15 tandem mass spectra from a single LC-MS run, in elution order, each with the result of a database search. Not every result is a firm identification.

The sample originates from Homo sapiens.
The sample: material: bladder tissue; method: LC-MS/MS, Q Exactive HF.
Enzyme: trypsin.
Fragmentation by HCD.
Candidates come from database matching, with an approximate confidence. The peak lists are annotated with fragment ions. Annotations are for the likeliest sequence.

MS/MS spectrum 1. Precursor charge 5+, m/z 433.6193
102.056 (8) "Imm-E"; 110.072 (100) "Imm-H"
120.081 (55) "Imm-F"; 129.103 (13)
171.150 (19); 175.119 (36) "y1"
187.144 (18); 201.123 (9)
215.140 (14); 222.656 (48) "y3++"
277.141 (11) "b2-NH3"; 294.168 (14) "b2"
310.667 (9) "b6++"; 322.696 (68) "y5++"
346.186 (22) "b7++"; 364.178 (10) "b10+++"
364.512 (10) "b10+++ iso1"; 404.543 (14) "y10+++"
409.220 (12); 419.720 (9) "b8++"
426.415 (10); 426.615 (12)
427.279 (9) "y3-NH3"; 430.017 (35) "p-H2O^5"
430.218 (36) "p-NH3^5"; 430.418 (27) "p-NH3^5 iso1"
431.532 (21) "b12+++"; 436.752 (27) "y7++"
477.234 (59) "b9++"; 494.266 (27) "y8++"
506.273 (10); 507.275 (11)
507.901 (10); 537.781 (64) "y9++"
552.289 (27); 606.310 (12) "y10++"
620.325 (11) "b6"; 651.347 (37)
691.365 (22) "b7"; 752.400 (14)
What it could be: {"HRPTAGAFN(+0.98)HSDLDAELRR": "99%"}
Theoretical neutral mass: 2163.0570 Da | Source protein: Tumor-associated calcium signal transducer 2 (TACSTD2, P09758) | Species: Homo sapiens | Order not fixed by the main ion series: H1-R2, P3-G6, L13-D14, A15-E16, L17-R18

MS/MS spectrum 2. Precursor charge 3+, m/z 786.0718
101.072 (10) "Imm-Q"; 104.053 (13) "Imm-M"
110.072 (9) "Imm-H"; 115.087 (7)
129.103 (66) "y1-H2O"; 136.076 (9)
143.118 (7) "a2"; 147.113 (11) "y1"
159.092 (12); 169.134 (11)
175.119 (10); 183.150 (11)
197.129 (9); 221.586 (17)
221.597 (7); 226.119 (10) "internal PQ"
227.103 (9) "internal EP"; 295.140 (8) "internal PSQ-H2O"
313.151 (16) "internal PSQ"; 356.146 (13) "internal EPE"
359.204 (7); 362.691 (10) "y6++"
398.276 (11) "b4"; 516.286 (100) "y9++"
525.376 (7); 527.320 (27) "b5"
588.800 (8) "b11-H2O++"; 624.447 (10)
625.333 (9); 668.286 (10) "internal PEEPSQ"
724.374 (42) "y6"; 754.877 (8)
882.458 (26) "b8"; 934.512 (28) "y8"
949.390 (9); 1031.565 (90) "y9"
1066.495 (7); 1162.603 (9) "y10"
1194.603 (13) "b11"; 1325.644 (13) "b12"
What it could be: {"GLKVEPEEPSQMPPLPQSHQK": "90%"}
Theoretical neutral mass: 2355.1893 Da | Source protein: Homeobox and leucine zipper protein Homez (HOMEZ, Q8IX15) | Species: Homo sapiens | Order not fixed by the main ion series: G1-V4, P6-E8, P9-Q11, P14-L15, P16-Q20

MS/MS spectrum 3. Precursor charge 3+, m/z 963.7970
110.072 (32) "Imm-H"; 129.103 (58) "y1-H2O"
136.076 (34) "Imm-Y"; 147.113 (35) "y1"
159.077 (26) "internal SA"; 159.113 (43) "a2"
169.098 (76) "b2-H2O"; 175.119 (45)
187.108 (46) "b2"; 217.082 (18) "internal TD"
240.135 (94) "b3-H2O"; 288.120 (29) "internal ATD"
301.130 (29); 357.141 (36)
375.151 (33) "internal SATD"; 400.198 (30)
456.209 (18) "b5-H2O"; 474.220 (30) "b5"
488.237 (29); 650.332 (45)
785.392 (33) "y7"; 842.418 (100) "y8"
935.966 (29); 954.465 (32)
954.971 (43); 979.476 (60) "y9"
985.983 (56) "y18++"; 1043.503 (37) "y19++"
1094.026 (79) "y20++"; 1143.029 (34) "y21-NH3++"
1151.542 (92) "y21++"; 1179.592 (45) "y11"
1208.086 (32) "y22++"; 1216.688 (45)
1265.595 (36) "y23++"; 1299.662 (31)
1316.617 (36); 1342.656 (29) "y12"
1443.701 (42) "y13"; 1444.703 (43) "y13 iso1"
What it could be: {"VSATDLDTDTNAQITYSLHGPGAHEFK isolated at M+1": "90%"}
Theoretical neutral mass: 2887.3624 Da | Source protein: Protocadherin Fat 2 (FAT2, Q9NYQ8) | Species: Homo sapiens | Order not fixed by the main ion series: V1-S2, A3-T4, T10-I14, S17-L18, P21-F26

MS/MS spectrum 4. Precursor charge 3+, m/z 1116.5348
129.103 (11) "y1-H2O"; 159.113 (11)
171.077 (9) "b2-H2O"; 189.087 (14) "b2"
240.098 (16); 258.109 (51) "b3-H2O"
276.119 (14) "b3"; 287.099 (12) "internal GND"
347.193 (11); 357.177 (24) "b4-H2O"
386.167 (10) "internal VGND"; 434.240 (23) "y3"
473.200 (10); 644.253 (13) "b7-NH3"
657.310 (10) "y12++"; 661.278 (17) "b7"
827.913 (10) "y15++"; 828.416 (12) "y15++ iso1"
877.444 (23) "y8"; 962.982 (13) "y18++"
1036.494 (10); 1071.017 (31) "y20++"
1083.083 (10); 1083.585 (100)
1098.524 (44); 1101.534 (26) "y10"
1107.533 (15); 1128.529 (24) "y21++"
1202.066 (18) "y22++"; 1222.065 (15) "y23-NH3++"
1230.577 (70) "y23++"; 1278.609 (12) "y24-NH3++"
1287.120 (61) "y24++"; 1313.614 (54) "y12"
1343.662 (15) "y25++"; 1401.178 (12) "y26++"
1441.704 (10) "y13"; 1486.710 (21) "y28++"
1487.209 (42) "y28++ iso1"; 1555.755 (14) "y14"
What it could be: {"TSSVGNDILGFDSEGNVVNKPDSHGGSLEWTK isolated at M+1": "90%"}
Theoretical neutral mass: 3345.5749 Da | Source protein: GTP-binding protein 1 (GTPBP1, O00178) | Species: Homo sapiens | Order not fixed by the main ion series: T1-S2, G5-N6, S13-E14, G15-V17, P21-D22, S23-H24, G25-E29, W30-K32

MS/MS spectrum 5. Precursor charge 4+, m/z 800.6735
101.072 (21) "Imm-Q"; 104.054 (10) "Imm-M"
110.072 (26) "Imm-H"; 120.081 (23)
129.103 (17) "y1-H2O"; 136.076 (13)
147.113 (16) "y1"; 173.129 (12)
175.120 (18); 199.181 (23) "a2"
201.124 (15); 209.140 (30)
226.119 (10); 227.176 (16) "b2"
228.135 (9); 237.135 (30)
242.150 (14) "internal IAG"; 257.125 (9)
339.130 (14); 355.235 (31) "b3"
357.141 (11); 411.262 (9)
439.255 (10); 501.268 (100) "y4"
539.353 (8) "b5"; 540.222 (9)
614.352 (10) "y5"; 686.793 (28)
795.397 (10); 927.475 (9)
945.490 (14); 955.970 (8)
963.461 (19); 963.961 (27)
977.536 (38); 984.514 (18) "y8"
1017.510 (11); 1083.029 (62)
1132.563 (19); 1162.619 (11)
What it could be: {"LLQIAGISPHGNALGASMQQQVNQQIPQEK isolated at M+1": "60%"}

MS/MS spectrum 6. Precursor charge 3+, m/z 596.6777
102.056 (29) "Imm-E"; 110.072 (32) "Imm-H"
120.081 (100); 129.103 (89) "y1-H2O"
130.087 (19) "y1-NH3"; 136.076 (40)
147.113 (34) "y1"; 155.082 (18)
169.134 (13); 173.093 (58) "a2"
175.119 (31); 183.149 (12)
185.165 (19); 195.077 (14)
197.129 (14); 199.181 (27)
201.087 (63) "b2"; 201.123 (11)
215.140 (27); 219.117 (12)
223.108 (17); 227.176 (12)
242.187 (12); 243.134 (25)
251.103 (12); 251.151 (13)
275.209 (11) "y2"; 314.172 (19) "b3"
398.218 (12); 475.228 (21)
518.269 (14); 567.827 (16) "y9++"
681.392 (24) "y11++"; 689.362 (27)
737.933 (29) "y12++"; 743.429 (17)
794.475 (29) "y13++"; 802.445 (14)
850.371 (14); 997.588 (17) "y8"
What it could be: {"AELINIHHLMVELKK": "99%"}
Theoretical neutral mass: 1787.0128 Da | Source protein: Vacuolar protein sorting-associated protein 52 homolog (VPS52, Q8N1B4) | Species: Homo sapiens | Order not fixed by the main ion series: A1-E2, N5-I6, H8-L13

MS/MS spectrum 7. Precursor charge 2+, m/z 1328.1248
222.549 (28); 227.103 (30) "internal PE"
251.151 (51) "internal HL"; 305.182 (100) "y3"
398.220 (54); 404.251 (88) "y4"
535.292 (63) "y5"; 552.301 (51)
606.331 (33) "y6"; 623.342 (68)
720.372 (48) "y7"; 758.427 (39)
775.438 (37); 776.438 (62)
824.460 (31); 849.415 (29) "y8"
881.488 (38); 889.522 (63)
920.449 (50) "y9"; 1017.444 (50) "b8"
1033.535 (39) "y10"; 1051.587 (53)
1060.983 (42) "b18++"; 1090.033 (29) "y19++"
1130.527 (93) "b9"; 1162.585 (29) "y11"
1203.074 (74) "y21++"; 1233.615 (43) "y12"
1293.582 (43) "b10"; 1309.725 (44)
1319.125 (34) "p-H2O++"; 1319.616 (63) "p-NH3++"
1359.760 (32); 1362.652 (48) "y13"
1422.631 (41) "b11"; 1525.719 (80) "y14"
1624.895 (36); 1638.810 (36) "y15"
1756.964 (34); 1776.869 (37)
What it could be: {"YSPEFQQHLYEAELAENAMVGTK": "99%"}
Theoretical neutral mass: 2654.2323 Da | Source protein: Protocadherin Fat 2 (FAT2, Q9NYQ8) | Species: Homo sapiens | Order not fixed by the main ion series: Y1-S2, P3-E4, F5-H8, G21-K23

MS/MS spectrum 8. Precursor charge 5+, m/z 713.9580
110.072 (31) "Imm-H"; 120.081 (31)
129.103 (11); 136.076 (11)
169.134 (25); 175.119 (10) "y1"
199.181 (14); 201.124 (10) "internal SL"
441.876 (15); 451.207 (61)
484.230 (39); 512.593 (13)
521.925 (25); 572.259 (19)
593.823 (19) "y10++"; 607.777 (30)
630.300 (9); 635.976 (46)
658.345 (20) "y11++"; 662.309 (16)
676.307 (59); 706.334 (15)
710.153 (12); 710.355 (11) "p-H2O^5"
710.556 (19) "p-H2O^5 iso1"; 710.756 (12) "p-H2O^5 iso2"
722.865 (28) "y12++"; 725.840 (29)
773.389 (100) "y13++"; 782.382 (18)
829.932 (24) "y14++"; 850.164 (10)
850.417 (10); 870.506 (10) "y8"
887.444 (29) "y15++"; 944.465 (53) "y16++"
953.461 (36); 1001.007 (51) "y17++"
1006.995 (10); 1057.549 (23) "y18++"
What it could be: {"(+42.01)-KGEREEMQDAHVILNDITEEC(+57.02)RPPSSLITR": "90%"}
Theoretical neutral mass: 3564.7301 Da | Source protein: Integrin-linked kinase-associated serine/threonine phosphatase 2C (ILKAP, Q9H0C8) | Species: Homo sapiens | Order not fixed by the main ion series: K1-V12, C21-R22, P23-T29

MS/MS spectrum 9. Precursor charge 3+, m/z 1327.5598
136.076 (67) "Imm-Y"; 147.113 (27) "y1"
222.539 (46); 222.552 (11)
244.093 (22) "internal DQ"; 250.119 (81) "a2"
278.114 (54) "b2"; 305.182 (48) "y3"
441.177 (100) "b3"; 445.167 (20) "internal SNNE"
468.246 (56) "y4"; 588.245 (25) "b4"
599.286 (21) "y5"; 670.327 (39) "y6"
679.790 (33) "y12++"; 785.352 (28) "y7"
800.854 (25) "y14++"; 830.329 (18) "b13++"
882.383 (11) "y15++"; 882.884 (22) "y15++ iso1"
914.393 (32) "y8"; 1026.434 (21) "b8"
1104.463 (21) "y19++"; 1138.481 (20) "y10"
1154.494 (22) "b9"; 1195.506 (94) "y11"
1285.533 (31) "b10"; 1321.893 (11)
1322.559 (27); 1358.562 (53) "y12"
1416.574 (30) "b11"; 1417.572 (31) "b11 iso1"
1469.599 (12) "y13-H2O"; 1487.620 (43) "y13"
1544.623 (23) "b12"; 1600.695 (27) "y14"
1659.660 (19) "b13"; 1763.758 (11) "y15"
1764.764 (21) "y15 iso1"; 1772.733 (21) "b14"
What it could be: {"NYYFVSHDQMMQDISNNEYLEYGSHEDAMYGTK isolated at M+1": "90%"}
Theoretical neutral mass: 3978.6448 Da | Source protein: Peripheral plasma membrane protein CASK (CASK, O14936) | Species: Homo sapiens | Order not fixed by the main ion series: N1-Y2, V5-D8, S15-E18, S24-H25, G31-T32

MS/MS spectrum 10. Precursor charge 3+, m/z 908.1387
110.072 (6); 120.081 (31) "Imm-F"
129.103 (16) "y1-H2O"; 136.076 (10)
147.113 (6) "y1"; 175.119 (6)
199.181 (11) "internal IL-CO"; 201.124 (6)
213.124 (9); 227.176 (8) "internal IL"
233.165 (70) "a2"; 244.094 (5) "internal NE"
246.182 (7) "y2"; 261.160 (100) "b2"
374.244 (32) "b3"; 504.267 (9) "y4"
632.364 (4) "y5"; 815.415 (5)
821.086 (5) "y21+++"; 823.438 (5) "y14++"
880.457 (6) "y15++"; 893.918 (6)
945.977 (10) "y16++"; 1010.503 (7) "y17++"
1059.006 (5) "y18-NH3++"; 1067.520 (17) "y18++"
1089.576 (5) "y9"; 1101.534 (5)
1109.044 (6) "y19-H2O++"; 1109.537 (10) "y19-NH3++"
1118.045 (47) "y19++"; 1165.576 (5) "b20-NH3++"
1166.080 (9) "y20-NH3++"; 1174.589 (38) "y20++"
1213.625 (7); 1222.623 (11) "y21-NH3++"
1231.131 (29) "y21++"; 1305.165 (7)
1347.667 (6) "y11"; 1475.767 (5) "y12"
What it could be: {"IFILTNEMNGLKEENETLKEEVK isolated at M+1": "90%"}
Theoretical neutral mass: 2720.3942 Da | Source protein: RBBP8 N-terminal-like protein (RBBP8NL, Q8NC74) | Species: Homo sapiens | Order not fixed by the main ion series: I1-F2, G10-L11, N15-L18

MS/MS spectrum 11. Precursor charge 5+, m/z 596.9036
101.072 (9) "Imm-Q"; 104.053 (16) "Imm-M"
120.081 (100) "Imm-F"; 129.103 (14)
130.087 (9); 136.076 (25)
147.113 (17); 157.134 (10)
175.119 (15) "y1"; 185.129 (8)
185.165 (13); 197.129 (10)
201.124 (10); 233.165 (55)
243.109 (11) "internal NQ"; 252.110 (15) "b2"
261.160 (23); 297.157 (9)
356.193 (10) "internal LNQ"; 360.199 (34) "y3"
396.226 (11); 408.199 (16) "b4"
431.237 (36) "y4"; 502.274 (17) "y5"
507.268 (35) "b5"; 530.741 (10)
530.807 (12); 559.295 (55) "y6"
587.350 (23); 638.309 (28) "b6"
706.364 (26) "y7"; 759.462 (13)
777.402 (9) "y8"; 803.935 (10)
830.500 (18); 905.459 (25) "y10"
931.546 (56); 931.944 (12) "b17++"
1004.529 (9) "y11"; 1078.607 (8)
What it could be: {"NHGVVMPDANKENTLNQLVGAAFGAAGQR isolated at M+1": "90%"}
Theoretical neutral mass: 2978.4781 Da | Source protein: Methylmalonate-semialdehyde/malonate-semialdehyde dehydrogenase [acylating], mitochondrial (ALDH6A1, Q02252) | Species: Homo sapiens | Order not fixed by the main ion series: N1-H2, G3-V4, P7-Q17, G20-A21, G27-Q28

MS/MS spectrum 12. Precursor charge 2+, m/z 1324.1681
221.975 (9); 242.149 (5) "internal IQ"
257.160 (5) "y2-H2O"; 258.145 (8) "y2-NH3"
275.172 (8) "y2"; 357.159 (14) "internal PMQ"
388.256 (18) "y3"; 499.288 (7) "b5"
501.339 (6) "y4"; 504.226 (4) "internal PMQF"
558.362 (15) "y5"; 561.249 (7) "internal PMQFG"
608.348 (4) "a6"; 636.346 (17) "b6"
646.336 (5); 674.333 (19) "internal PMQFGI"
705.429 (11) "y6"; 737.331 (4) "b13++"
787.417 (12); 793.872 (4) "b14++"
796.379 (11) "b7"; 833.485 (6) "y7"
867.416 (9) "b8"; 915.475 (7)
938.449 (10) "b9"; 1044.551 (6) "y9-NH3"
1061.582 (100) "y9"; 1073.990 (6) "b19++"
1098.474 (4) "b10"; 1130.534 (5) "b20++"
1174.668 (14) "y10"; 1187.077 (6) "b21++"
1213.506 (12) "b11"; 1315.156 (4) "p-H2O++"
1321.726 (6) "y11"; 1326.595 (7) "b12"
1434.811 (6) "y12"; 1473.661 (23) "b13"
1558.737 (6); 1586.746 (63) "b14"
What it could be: {"KVEAAHC(+57.02)AAC(+57.02)DLFIPMQFGIIQK": "99%"}
Theoretical neutral mass: 2646.3121 Da | Source protein: A-kinase anchor protein 8-like (AKAP8L, Q9ULX6) | Species: Homo sapiens | Order not fixed by the main ion series: K1-A5, P15-M16, Q22-K23

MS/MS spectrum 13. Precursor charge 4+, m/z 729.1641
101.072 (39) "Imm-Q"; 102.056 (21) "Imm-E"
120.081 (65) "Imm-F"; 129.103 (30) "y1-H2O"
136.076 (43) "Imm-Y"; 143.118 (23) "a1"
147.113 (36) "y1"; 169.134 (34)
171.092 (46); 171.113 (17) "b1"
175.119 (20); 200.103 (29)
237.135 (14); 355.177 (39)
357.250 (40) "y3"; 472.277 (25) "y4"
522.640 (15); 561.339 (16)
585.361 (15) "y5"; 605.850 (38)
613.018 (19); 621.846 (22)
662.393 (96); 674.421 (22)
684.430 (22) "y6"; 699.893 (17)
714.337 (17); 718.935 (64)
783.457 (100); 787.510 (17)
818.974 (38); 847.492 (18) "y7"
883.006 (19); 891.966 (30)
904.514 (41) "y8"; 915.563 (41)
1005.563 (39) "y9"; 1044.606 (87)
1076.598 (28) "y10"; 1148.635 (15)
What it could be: {"(+42.01)-KGIIRPGTAFELLEAQAATGYVIDPIK": "90%"}
Theoretical neutral mass: 2912.6011 Da | Source protein: Plectin (PLEC, Q15149) | Species: Homo sapiens | Order not fixed by the main ion series: G2-A17, P25-I26

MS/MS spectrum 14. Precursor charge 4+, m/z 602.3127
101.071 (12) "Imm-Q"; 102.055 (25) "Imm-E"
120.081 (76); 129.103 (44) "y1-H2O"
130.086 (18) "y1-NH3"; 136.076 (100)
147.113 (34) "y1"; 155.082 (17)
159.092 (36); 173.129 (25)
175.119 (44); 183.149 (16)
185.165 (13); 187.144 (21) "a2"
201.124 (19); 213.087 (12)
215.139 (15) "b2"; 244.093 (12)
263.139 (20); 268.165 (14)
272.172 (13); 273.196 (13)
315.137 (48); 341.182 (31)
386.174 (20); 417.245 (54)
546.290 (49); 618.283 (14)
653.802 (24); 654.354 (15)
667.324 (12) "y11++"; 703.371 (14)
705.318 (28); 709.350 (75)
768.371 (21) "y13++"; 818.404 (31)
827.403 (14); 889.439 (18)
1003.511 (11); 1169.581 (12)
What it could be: {"TLDNLTIVTTDLEQEVEGMRK isolated at M+1": "60%"}

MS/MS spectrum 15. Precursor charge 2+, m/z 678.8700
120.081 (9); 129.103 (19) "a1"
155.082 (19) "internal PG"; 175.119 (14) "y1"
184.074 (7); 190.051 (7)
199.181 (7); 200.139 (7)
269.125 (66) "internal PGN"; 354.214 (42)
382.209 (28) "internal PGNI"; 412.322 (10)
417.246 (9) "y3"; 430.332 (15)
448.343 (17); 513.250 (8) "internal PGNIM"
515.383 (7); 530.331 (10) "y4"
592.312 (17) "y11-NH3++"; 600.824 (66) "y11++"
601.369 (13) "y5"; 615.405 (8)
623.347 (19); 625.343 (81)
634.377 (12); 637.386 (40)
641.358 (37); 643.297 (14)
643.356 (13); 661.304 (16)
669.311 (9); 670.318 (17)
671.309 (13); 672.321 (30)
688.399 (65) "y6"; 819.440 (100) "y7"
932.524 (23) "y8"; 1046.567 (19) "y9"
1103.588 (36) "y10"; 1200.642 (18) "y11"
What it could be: {"(+43.01)-IPGNIMSALLER": "99%"}
Theoretical neutral mass: 1355.7231 Da | Source protein: DGAT1/2-independent enzyme synthesizing storage lipids (TMEM68, Q96MH6) | Species: Homo sapiens | Order not fixed by the main ion series: L10-E11